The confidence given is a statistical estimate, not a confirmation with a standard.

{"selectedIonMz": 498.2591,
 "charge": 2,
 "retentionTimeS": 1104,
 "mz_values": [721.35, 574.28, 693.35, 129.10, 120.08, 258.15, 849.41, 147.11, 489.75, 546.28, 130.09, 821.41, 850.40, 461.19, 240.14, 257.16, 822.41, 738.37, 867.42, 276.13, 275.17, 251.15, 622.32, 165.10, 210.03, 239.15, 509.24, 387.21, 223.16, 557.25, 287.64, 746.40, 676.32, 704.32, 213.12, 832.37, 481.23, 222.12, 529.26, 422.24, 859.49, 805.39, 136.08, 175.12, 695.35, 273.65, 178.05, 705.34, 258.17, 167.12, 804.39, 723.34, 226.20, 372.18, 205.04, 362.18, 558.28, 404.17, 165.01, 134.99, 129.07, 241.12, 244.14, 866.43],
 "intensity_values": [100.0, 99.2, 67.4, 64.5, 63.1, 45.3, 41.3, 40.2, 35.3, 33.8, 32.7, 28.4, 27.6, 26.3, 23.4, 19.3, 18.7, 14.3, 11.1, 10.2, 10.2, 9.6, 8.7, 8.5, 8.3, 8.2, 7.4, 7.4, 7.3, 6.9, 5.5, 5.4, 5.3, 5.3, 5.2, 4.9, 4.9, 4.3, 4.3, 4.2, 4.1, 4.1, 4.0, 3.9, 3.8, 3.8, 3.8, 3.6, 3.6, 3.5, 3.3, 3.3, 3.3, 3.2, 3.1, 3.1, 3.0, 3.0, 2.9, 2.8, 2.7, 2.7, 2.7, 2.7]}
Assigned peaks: y1+ 147.11, y2+ 275.17, y3+ 422.24, b2+ 244.14, b3+ 404.17, b4+ 461.19, b5+ 574.28, b5++ 287.64, b6+ 721.35, b7+ 849.41, y1-H2O+ 129.10, y1-NH3+ 130.09, y2-H2O+ 257.16, y2-NH3+ 258.15, b5-NH3+ 557.25, b6-NH3+ 704.32, b7-NH3+ 832.37, a5+ 546.28, a6+ 693.35, a7+ 821.41, precursor-NH3++ 489.75, imm F 120.08
Possible sequences:
1. RSC[+57.0215]GLFQK	0.99
Modified residues: carbamidomethylation on C3 | Calculated mass: 994.5018 Da | Mass error: +1.8 ppm | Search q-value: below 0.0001 | Neutral mass: 994.504 Da | Residues whose order the peaks leave open: R1-S2

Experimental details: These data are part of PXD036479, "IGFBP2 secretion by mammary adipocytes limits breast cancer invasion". Derived from Homo sapiens. Conditions of this sample: material: conditioned medium; extract: GFP-trap immunoprecipitation after DTBP cross-linking. Digestion of the proteins employed trypsin. Acquisition details: instrument Q Exactive HF, fragmentation HCD.